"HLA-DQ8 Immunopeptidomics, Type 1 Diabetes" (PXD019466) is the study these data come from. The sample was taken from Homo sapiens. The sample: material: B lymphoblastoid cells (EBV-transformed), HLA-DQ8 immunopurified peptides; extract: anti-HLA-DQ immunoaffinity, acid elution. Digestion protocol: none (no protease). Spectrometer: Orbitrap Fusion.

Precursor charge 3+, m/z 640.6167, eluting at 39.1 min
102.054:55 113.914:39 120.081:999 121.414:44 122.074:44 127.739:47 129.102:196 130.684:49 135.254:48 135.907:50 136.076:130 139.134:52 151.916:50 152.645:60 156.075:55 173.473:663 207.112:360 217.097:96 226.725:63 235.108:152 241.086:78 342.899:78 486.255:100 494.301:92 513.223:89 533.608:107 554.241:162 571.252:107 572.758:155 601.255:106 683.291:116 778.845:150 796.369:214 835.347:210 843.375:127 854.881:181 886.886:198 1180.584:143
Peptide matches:
1) FSEAREDM[Oxidation]AALEKDYE (0.90)
Theoretical neutral mass: 1918.8255 Da; Mass error: +1.5 ppm; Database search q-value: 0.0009; Observed mass: 1918.828 Da
Peak annotations:
554.241	y4
683.291	y5
796.369	y6
778.845	y13(2+)
843.375	y14(2+)
235.108	b2
835.347	b7
886.886	b15(2+)
217.097	b2-18
207.112	a2
486.255	int(LEKD)
102.054	imm E
120.081	imm F
136.076	imm Y